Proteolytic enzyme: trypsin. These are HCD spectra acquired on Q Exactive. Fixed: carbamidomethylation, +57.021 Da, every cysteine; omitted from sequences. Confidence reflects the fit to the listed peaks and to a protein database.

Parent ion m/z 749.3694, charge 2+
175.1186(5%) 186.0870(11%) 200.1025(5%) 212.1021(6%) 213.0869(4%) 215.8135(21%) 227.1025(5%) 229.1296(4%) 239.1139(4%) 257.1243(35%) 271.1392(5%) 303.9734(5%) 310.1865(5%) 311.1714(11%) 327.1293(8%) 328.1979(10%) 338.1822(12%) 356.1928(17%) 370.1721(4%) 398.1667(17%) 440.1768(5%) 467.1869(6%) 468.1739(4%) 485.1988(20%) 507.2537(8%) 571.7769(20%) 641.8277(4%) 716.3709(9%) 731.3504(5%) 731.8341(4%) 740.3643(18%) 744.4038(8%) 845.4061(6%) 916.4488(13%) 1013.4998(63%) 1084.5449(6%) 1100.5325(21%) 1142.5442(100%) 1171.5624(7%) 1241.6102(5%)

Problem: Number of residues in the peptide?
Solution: The peptide has 15 residues.

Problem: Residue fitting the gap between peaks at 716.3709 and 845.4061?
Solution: Gap of 129.0352 observed, consistent with residue mass 129.0426 for glutamate (E).

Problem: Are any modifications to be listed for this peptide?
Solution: No, nothing to report.

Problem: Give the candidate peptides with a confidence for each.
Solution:
1. QGAVPEAEGAGVQER	98%

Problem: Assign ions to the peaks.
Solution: 1142.5442: y11, 257.1243: b3, 571.7769: y11^2, 740.3643: parent-H2O^2, 356.1928: b4, 916.4488: y9, 338.1822: b4-H2O, 186.0870: b2, 328.1979: a4, 716.3709: y7, 845.4061: y8, 175.1186: y1, 227.1025: int PE, 1241.6102: y12, 239.1139: b3-H2O, 229.1296: a3
Likely also present: DPNASPGDAGEQAIR [z=2] - 213.0869: b2, 327.1293: b3, 398.1667: b4, 485.1988: b5, 744.4038: y7, 1013.4998: y10, 1100.5325: y11, 1171.5624: y12